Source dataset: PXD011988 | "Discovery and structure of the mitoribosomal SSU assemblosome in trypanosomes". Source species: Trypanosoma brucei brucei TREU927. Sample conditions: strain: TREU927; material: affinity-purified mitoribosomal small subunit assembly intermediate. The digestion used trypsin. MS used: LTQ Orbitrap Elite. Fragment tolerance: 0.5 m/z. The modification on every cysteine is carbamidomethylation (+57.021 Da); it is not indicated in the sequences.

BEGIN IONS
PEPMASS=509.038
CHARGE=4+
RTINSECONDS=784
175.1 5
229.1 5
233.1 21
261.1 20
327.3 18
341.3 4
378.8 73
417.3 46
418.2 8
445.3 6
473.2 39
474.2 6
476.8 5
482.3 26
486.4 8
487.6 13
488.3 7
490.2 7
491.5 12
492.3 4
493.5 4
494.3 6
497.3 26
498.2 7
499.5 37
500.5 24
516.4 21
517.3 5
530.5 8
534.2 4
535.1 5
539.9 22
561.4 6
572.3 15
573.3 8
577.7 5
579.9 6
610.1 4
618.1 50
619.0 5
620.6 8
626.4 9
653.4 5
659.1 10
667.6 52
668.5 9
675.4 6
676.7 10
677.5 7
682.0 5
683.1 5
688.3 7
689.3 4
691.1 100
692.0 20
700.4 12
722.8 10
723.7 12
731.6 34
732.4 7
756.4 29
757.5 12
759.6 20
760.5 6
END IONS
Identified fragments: 175.1 y(1) +R | 417.3 y(3) +LE | 516.4 y(4) +V | 653.4 y(5) +H | 561.4 y(9)++ | 618.1 y(10)++ +L | 667.6 y(11)++ +V | 731.6 y(12)++ +Q | 473.2 b(5) | 572.3 b(6) +V | 700.4 b(7) +Q | 691.1 b(13)++ | 759.6 b(14)++ +H | 539.9 b(15)+++ +V | 418.2 y(3) isotope | 474.2 b(5) isotope | 517.3 y(4) isotope
Candidate peptides:
1. RTSGAVQVLRPSQHVLER 0.99
Elemental formula: C86H149N31O26 | Calculated mass: 2032.1290 Da | Backbone bonds with an ion: 9 of 17 | Species: Trypanosoma brucei | Precursor neutral mass: 2032.123 Da | Order not shown by the fragments: R1-A5, R10-Q13, L16-E17